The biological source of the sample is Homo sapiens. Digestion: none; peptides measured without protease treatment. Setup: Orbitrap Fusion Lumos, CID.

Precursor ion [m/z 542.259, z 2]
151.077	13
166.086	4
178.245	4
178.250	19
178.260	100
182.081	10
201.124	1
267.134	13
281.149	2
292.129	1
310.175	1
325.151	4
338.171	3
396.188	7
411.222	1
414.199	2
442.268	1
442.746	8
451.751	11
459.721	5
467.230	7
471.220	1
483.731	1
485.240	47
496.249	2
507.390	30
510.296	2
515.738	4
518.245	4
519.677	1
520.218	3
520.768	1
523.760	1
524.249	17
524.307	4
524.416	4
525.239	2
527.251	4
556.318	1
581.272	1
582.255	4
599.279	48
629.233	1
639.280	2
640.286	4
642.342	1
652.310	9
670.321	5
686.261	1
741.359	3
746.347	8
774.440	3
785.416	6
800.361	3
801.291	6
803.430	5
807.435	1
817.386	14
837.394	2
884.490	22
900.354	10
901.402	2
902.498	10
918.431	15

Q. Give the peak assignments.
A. 166.086 = y1, 201.124 = a2, 267.134 = y2, 325.151 = b3-H2O, 338.171 = y3, 396.188 = b4-H2O, 414.199 = b4, 467.230 = y4-H2O, 471.220 = b5, 485.240 = y4, 581.272 = b6-H2O, 582.255 = b6-NH3, 599.279 = b6, 652.310 = y6-H2O, 670.321 = y6, 741.359 = y7, 746.347 = b7, 800.361 = b8-NH3, 817.386 = b8, 837.394 = y8-H2O, 901.402 = b9-NH3, 918.431 = b9

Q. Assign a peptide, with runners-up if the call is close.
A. EVNAGQFATF - secure

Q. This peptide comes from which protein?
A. Receptor-type tyrosine-protein phosphatase mu (PTPRM, P28827), residues 195 to 204.

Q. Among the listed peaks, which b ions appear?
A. b4, b5, b6, b7, b8 and b9.